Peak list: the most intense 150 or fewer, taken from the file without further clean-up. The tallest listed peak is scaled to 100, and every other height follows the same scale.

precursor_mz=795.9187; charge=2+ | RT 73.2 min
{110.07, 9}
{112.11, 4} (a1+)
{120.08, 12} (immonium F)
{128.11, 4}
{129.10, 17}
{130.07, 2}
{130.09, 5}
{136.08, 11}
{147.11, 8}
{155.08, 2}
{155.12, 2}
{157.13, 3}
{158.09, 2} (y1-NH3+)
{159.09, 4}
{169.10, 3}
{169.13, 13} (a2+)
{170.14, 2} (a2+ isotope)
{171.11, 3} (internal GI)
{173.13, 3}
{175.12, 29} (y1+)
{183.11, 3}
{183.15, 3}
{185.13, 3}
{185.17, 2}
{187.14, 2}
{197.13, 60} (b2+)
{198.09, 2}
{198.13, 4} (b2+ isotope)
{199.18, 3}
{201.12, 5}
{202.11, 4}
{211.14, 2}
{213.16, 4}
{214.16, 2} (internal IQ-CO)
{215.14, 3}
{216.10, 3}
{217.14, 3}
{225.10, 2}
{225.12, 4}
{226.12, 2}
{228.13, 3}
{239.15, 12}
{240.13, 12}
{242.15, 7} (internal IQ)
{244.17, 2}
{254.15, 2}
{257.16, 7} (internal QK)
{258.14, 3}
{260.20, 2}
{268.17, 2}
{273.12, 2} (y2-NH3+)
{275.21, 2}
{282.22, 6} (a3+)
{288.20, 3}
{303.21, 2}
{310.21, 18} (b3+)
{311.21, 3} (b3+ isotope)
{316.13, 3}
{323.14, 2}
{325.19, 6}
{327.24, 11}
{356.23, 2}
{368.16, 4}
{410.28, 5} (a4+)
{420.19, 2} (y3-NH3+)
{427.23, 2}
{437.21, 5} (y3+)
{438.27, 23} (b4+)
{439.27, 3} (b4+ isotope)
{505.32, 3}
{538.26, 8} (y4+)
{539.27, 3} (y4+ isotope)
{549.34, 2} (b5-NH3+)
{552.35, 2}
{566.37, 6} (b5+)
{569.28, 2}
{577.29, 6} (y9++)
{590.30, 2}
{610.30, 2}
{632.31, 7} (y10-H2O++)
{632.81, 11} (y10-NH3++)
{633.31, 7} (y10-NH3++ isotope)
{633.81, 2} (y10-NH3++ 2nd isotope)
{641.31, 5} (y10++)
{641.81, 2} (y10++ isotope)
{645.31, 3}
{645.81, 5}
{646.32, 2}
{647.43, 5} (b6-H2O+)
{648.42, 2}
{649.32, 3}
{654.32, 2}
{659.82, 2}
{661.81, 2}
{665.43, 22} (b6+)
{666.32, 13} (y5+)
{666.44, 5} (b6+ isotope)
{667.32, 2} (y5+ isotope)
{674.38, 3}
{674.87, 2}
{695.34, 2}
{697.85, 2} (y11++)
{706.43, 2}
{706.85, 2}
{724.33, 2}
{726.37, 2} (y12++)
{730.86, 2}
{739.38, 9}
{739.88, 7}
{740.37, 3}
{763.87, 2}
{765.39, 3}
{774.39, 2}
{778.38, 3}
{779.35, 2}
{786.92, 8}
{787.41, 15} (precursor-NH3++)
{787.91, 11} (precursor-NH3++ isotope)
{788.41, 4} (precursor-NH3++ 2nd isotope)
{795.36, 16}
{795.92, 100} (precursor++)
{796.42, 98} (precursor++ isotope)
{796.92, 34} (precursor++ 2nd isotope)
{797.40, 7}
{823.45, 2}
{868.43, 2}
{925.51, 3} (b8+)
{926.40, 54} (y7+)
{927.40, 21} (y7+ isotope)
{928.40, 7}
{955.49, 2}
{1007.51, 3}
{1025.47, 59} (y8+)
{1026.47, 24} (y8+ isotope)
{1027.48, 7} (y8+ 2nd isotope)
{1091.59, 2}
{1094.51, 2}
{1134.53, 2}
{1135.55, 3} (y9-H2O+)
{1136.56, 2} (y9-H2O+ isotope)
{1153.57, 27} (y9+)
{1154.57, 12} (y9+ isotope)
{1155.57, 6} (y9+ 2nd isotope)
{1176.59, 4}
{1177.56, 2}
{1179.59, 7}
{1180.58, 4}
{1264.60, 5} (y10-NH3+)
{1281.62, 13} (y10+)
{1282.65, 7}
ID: [Delta:H(2)C(2)]-LGIQKVMEQTFDR (confidence 0.75)
Neutral mass: 1589.823 Da

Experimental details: The origin of the sample is Mus musculus. Recorded for this sample: strain: C57BL/6; material: jejunum enterocytes. The enzyme used for digestion was trypsin. Fragmentation used: HCD.